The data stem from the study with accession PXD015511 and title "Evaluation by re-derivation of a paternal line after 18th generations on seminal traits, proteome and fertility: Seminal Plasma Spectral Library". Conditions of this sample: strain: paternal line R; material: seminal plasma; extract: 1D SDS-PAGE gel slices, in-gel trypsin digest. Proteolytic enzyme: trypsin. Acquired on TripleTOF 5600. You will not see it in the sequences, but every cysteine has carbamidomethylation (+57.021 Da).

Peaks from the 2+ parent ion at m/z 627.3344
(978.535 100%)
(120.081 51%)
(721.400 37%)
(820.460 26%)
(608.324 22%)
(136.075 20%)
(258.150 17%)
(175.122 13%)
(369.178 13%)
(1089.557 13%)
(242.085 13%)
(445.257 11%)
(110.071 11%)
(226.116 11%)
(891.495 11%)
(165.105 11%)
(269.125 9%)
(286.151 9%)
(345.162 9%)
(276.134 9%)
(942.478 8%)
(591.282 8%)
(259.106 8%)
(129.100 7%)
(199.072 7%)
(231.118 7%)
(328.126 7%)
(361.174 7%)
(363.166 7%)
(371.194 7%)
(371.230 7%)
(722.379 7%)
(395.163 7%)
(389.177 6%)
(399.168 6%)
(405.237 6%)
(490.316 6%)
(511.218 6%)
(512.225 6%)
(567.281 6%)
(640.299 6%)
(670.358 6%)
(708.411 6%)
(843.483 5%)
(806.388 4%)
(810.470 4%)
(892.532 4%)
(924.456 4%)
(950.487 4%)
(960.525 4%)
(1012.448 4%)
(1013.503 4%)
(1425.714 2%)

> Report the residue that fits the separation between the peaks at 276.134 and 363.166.
The spacing comes out at 87.032. That corresponds to serine (S), residue mass 87.032.

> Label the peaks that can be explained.
445.257: y(4) | 608.324: y(5) | 721.400: y(6) | 820.460: y(7) | 891.495: y(8) | 978.535: y(9) | 276.134: b(2) | 363.166: b(3) | 286.151: y(2)-NH3 | 591.282: y(5)-NH3 | 960.525: y(9)-H2O | 1089.557: y(10)-NH3 | 259.106: b(2)-NH3 | 345.162: b(3)-H2O | 371.230: int(SAVL) | 120.081: Imm-F | 136.075: Imm-Y

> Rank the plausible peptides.
#1 FQSAVLYAAQR 99%

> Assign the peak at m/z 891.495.
Assignment for m/z 891.495: y(8), i.e. the last 8 residues (AVLYAAQR), charge 1+.

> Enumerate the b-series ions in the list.
b2 and b3.

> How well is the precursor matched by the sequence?
A theoretical m/z of 627.3355 puts the error at -1.7 ppm.